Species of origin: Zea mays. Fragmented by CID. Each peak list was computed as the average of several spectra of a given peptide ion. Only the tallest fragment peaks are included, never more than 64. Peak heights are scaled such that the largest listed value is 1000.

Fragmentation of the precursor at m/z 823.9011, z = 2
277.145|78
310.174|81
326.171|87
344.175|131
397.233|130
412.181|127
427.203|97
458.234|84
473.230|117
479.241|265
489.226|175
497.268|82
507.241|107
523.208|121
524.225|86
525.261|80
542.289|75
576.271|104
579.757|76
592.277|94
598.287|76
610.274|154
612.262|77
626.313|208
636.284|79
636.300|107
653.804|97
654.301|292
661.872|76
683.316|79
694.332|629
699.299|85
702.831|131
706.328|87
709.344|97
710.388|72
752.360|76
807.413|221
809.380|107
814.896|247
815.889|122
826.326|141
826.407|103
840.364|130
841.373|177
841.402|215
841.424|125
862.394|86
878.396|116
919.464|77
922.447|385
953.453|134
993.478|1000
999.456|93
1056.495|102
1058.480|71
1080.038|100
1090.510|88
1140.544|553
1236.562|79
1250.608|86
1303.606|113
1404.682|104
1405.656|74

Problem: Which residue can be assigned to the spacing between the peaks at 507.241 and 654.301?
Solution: Peak-to-peak difference 147.060; matches phenylalanine (F), residue mass 147.068.

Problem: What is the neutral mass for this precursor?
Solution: Taking the proton mass 1.00728 off the m/z and then multiplying by 2 gives 1645.788 Da.

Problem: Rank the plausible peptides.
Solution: IETYFADIPAESYK
ID confidence: 99%

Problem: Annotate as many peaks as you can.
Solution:
310.174 y2
694.332 y6
807.413 y7
922.447 y8
993.478 y9
1140.544 y10
1303.606 y11
1404.682 y12
702.831 y12^2+
344.175 b3
507.241 b4
654.301 b5
840.364 b7
953.453 b8
1250.608 b11
326.171 b3-H2O
489.226 b4-H2O
636.300 b5-H2O
479.241 a4
626.313 a5
814.896 prec-H2O^2+
412.181 int TYF